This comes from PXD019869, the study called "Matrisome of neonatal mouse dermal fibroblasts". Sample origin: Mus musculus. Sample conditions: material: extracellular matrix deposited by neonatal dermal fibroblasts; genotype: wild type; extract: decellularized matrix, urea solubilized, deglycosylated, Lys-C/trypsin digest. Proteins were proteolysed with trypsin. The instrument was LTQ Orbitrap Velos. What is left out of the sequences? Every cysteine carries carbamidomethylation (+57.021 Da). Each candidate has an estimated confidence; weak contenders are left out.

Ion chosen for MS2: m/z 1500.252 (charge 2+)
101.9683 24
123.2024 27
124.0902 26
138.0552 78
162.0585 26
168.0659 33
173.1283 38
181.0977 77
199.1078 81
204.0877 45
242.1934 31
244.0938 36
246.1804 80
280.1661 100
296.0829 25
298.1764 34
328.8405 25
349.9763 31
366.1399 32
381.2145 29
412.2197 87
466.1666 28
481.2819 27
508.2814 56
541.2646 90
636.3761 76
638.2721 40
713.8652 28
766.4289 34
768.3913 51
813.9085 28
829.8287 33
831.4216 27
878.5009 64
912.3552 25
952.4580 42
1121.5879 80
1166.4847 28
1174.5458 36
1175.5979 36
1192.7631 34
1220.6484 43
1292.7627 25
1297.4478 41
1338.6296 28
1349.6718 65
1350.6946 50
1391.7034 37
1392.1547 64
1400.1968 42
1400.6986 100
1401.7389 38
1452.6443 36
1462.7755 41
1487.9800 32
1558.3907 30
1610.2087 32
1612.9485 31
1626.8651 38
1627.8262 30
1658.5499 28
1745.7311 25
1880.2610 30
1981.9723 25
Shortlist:
1. SIPTVNENLENYYLEVNELEKFDVK (prob. 90%)
Calculated monoisotopic mass: 2998.4811 Da
Explained intensity: 39%
Backbone bonds with an ion: 10 of 24
Protein match: Lumican (Lum, P51885)
Residues: 268-292
Observed mass: 2998.489 Da
Peak assignments: b3-H2O at 280.1661, y23^2+ 13C at 1400.6986, internal PTVNE at 541.2646, internal PTVN at 412.2197, y9 at 1121.5879, y2 at 246.1804, y5 at 636.3761, y11 at 1349.6718, y7 at 878.5009, y4 at 508.2814, y10 at 1220.6484, y23^2+ at 1400.1968, y12 at 1462.7755, a2 at 173.1283, y23-NH3^2+ at 1391.7034, b3 at 298.1764, b4-H2O at 381.2145